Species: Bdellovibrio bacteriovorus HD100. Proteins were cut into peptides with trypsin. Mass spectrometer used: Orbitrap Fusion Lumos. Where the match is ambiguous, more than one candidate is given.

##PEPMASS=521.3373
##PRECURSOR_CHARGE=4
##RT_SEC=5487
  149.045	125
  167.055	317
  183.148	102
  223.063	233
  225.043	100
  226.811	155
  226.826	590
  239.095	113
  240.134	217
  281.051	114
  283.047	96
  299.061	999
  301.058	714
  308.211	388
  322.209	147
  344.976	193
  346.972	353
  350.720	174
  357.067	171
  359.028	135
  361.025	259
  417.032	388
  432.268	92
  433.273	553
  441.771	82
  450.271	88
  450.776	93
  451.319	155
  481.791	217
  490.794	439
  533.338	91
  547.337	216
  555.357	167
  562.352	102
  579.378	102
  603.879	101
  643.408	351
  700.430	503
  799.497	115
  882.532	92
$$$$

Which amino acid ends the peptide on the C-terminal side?
Lysine, symbol K.

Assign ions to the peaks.
451.32 y1 +K(tmtpro), 579.38 y2 +Q, 555.36 b2 +(tmtpro)-HI, 490.79 b6++, 547.34 b7++ +I, 603.88 b8++ +L, 562.35 y2-NH3, 481.79 b6-H2O++

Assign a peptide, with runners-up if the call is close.
(tmtpro)-HIPLSQILAILQK(tmtpro)
How sure: 99%